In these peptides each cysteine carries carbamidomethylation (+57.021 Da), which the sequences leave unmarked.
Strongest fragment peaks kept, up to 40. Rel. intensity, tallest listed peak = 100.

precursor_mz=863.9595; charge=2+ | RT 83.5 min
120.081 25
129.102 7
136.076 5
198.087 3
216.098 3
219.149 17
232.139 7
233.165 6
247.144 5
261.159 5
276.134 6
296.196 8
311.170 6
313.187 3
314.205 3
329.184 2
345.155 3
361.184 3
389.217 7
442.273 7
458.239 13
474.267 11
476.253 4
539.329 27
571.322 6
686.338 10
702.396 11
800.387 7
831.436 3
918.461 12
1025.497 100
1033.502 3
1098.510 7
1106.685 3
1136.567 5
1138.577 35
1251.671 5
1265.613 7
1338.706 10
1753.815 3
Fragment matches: 120.081 (imm. F); 198.087 (internal-QS-18); 216.098 (internal-QS); 232.139 (y2); 233.165 (a2); 261.159 (b2); 276.134 (internal-FQ); 296.196 (internal-SIL-18); 311.170 (internal-QSI-18); 314.205 (internal-SIL); 329.184 (internal-QSI); 361.184 (y3); 389.217 (b3); 458.239 (b4-18); 474.267 (y4); 476.253 (b4); 571.322 (b5-18); 686.338 (y6); 800.387 (y7); 1025.497 (y9); 1138.577 (y10); 1251.671 (y11); 1338.706 (y12)
Shortlist:
1. LFQSILPQNPDIEGR | 99%
Chemical formula: C77H123N21O24; Intensity explained: 69%; Backbone bonds with an ion: 10 of 14; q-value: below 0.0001; Source protein: Ribosome production factor 1 (RPF1, P38805); Residues: 213-227; Neutral mass: 1725.904 Da

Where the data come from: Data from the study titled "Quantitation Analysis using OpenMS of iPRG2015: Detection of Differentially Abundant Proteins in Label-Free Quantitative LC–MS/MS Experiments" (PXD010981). Origin (species): Saccharomyces cerevisiae. Recorded for this sample: strain: S288c (ATCC 204508); material: tryptic digest of whole cells with spiked-in protein digests; spike-in mixture: sample 1. The enzyme used for digestion was trypsin. MS instrument: Q Exactive | fragmentation: HCD.